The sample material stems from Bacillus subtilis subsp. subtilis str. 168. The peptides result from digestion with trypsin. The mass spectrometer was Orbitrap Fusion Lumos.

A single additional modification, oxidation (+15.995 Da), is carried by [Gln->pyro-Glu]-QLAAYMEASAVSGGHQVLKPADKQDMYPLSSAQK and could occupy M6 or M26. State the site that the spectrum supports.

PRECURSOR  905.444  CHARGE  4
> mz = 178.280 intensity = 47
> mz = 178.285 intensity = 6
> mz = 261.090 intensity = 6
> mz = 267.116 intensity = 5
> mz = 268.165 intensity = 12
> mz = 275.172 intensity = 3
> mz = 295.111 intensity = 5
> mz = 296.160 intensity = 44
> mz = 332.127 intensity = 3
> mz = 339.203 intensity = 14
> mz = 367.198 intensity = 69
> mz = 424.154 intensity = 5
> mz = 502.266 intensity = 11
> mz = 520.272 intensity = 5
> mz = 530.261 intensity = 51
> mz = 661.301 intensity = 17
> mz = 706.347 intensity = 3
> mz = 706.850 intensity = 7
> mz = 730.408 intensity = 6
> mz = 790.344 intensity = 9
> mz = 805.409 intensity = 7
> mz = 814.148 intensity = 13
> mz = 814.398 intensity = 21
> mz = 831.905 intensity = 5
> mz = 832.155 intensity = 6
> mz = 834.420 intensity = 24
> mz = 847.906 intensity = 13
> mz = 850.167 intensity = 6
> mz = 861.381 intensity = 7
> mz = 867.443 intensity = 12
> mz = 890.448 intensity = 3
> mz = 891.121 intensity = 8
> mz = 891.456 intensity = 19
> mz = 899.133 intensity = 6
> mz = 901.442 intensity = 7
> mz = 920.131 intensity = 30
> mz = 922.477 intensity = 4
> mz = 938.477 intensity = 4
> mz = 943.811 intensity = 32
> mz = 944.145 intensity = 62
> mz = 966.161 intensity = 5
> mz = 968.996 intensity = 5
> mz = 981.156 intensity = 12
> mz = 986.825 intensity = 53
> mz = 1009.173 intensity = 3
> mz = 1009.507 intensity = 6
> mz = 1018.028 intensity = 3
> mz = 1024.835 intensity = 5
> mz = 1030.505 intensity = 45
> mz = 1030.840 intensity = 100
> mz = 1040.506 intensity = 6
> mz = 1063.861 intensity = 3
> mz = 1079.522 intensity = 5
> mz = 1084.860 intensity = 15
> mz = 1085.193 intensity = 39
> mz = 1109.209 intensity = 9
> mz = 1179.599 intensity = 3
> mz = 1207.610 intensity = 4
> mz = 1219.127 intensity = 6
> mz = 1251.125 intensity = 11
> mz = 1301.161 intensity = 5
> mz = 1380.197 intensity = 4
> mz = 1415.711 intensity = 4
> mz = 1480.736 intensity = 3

[Gln->pyro-Glu]-QLAAYMEASAVSGGHQVLKPADKQDM[Oxidation]YPLSSAQK, modified at M26. Ion evidence (y26^3 at 920.131, y27^3 at 943.811 and y28^3 at 986.825) fits M26, not M6.

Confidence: 99%
Identified fragments:
275.172,y2
520.272,y5
730.408,y7
1040.506,y9
706.347,y12^2
847.906,y15^2
1018.028,y18^2
1207.610,y22^2
805.409,y22^3
1251.125,y23^2
834.420,y23^3
867.443,y24^3
891.121,y25^3
920.131,y26^3
943.811,y27^3
986.825,y28^3
1030.505,y29^3
1084.860,y30^3
296.160,b3
367.198,b4
530.261,b5
661.301,b6
790.344,b7
861.381,b8
502.266,y5-18
1219.127,y23-64^2
268.165,a3
339.203,a4
261.090,ME internal
267.116,YM-28 internal
295.111,YM internal
332.127,MEA internal
424.154,YME internal
891.456,y25^3+i
944.145,y27^3+i
1030.840,y29^3+i
1085.193,y30^3+i